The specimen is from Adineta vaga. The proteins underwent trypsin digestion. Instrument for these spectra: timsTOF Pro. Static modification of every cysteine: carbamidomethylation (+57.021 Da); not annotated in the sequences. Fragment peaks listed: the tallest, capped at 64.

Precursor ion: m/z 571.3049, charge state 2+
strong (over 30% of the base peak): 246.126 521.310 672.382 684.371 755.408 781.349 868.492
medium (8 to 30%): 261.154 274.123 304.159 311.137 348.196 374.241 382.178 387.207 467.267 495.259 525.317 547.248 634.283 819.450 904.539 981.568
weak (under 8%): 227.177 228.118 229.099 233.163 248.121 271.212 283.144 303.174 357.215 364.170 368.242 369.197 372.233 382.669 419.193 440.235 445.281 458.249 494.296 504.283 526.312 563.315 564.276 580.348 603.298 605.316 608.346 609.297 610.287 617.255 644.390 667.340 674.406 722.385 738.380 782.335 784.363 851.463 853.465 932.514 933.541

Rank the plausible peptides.
CILAYFLNK
Confidence: 99%

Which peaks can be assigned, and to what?
internal-IL = 227.177; a2 = 246.126; y2 = 261.154; b2 = 274.123; internal-YF-CO = 283.144; internal-YF = 311.137; y3-NH3 = 357.215; b3-H2O = 369.197; y3 = 374.241; internal-AYF = 382.178; b3 = 387.207; b4-H2O = 440.235; b4 = 458.249; internal-LAYF = 495.259; y4-NH3 = 504.283; y4 = 521.310; b5-H2O = 603.298; y5-NH3 = 667.340; y5 = 684.371; y6-NH3 = 738.380; y6 = 755.408; y7-NH3 = 851.463; y7 = 868.492; y8 = 981.568

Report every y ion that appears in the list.
y2, y3, y4, y5, y6, y7 and y8.

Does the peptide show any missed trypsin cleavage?
None present.